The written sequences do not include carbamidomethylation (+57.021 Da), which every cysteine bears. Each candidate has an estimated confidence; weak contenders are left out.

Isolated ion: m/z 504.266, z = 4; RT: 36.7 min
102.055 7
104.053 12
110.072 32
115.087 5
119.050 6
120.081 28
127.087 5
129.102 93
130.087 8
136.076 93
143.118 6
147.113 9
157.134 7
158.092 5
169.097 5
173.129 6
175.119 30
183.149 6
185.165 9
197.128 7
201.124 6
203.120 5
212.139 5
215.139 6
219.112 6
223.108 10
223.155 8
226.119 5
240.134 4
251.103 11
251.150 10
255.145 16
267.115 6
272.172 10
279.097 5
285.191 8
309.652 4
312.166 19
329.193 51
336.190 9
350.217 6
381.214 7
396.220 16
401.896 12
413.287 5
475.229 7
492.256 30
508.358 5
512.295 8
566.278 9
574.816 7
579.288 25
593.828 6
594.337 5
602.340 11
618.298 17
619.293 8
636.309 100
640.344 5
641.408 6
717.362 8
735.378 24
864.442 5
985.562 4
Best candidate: KGVKIDKTDYMVGSYGPR (confident, 99%)
From protein: Rho GDP-dissociation inhibitor 1 (ARHGDIA, P52565)
Organism: Homo sapiens
Residues the ladder does not order: K1-V3, I5-D9
Peak assignments: 104.053: Imm-M; 136.076: Imm-Y; 158.092: y1-NH3; 169.097: b2-NH3; 175.119: y1; 223.108: int(SY-CO); 251.103: int(SY); 255.145: y2-NH3; 272.172: y2; 279.097: int(DY); 285.191: b3; 309.652: y6-H2O^2; 312.166: y3-NH3; 329.193: y3; 413.287: b4; 475.229: y4-NH3; 492.256: y4; 508.358: b5-H2O; 574.816: b10^2; 579.288: y5; 618.298: y6-H2O; 636.309: y6; 640.344: b11^2; 717.362: y7-H2O; 735.378: y7; 985.562: b9

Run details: Derived from Homo sapiens. Experimental condition: material: primary fibroblasts; treatment: interleukin 1-beta; extract: cytoplasmic fraction; method: Q Exactive, data-dependent, label-free. The protein sample was treated with trypsin for digestion. MS/MS fragmentation: HCD.